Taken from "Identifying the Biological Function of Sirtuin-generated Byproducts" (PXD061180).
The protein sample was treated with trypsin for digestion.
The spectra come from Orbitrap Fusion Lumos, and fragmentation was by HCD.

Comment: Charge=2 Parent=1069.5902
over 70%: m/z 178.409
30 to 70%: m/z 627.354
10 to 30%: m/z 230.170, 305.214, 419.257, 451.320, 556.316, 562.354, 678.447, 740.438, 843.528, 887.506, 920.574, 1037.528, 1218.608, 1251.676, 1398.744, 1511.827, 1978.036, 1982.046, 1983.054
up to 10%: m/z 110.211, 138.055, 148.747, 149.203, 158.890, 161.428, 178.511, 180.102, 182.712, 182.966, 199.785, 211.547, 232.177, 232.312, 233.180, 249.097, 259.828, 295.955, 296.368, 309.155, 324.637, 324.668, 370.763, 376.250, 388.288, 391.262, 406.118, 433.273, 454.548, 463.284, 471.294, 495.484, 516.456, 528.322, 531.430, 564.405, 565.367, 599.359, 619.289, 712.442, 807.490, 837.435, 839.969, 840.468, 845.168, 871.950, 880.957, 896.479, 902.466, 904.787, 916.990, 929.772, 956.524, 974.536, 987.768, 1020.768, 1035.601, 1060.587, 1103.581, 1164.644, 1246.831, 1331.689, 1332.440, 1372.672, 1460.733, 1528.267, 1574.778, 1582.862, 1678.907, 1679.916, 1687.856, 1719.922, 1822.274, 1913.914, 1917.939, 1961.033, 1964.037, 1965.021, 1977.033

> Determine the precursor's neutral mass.
Applying (m/z − 1.00728) × 2 yields 2137.166 Da.

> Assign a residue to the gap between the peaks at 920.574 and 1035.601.
Taking the difference yields 115.027, in agreement with aspartate (D), residue mass 115.027.

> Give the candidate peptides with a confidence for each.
{"(tmtpro)-NHAIFSEDLENLK(tmtpro)": "99%"}

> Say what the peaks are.
305.21: cleaved tag
391.26: a1
419.26: b1
451.32: y1
528.32: a2
556.32: b2
564.41: y2
599.36: a3
627.35: b3
678.45: y3
712.44: a4
740.44: b4
807.49: y4
887.51: b5
920.57: y5
956.52: b6-H2O
974.54: b6
1035.60: y6
1060.59: precursor-H2O++
1103.58: b7
1164.64: y7
1218.61: b8
1251.68: y8
1331.69: b9
1398.74: y9
1460.73: b10
1511.83: y10
1574.78: b11
1582.86: y11
1687.86: b12
1719.92: y12